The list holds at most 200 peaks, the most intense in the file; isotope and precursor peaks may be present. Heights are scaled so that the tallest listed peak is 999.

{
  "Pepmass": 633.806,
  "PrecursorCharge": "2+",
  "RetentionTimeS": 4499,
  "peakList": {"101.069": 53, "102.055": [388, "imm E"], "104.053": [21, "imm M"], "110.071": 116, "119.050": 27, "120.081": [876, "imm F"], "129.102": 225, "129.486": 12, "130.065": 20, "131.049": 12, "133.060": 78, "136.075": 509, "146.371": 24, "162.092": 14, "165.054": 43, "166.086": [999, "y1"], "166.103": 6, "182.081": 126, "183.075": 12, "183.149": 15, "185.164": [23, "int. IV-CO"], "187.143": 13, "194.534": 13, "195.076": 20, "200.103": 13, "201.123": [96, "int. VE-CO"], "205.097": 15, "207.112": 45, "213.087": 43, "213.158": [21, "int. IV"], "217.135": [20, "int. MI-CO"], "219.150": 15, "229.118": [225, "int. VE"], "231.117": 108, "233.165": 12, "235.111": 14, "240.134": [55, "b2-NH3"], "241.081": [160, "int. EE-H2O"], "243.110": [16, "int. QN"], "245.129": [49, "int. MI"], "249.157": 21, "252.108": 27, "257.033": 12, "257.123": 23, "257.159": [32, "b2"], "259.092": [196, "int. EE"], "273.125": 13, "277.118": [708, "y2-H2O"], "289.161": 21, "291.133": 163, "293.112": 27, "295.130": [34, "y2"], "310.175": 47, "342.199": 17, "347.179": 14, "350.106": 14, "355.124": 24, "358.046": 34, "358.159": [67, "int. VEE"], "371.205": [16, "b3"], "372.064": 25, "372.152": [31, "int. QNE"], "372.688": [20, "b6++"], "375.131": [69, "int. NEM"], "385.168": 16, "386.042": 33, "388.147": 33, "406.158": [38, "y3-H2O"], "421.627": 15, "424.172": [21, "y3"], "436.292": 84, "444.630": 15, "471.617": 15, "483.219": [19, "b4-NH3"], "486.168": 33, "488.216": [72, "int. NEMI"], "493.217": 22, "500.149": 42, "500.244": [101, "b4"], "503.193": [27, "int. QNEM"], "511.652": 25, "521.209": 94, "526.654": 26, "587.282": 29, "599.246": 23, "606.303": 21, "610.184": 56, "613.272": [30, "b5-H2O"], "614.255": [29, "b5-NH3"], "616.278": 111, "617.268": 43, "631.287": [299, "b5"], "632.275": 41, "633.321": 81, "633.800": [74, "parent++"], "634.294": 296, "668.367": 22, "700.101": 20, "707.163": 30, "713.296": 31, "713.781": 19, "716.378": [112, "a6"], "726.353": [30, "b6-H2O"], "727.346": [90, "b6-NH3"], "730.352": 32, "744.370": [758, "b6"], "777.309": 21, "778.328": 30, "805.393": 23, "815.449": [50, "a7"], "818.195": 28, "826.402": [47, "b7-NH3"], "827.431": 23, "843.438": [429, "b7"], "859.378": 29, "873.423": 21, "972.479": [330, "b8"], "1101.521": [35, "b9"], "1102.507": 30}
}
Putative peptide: KQNEMIVEEF
How sure: very high
Modifications: none
Chemical formula: C55H87N13O19S
Matched intensity: 65%
Backbone bonds with an ion: 8 of 9
Source protein: Uveal autoantigen with coiled-coil domains and ankyrin repeats (UACA, Q9BZF9)
Position in protein: 568-577
Order not shown by the fragments: K1-Q2

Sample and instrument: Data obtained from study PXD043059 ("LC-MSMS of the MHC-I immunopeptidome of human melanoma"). The sample was sourced from Homo sapiens. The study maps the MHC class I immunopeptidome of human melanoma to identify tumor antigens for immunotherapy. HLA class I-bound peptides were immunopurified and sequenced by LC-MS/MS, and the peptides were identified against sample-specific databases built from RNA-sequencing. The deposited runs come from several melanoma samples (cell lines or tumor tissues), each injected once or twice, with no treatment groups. The sample: extract: MHC class I immunoprecipitated peptides. Undigested sample; no protease applied. The instrument was orbitrap.